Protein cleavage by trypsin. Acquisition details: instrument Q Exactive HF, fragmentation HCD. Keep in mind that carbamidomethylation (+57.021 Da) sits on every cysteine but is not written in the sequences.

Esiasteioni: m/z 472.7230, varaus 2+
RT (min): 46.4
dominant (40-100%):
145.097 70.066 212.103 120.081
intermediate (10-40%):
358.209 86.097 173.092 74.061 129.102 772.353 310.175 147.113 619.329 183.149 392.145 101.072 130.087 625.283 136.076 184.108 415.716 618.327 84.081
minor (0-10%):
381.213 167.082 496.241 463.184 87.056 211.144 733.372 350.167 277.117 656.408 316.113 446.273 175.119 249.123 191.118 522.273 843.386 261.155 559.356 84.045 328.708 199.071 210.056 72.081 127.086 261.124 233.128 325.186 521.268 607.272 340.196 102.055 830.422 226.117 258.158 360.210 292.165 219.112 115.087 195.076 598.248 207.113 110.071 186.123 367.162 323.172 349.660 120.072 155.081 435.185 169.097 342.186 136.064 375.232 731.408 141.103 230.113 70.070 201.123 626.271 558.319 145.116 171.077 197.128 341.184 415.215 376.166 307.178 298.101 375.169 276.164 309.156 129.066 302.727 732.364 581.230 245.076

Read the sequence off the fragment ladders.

The precursor, m/z 472.7230 with charge state 2+, has neutral mass 943.431 Da.

Start at 19.018 (water plus a proton) and follow the y series from the C-terminus:
y1 147.113: +128.095 = K
y2 310.175: +163.062 = Y
y3 381.213: +71.038 = A
y4 496.241: +115.028 = D
y5 625.283: +129.042 = E
y6 772.353: +147.070 = F
y7 843.386: +71.033 = A
What is left from the last y ion to MH+: 101.05 = T

The match is the peptide TAFEDAYK. Its calculated mass is 943.429 Da.

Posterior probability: 0.99
Peak identities: a2 145.097 | immonium F 120.081 | b2 173.092 | a1 74.061 | y1-H2O 129.102 | y6 772.353 | y2 310.175 | y1 147.113 | internal FED 392.145 | y1-NH3 130.087 | y5 625.283 | immonium Y 136.076 | immonium K-NH3 84.081 | y3 381.213 | y4 496.241 | internal AFED 463.184 | internal EDA 316.113 | y7 843.386 | immonium E-H2O 84.045 | y5-H2O 607.272 | immonium E 102.055 | a3 292.165 | b2-H2O 155.081 | internal EDA-H2O 298.101
Probably mixed in: LPNPYPNK (2+), giving b2 211.144 | y2 261.155 | b3 325.186 | y3 358.209 | y5 618.327 | y6 732.364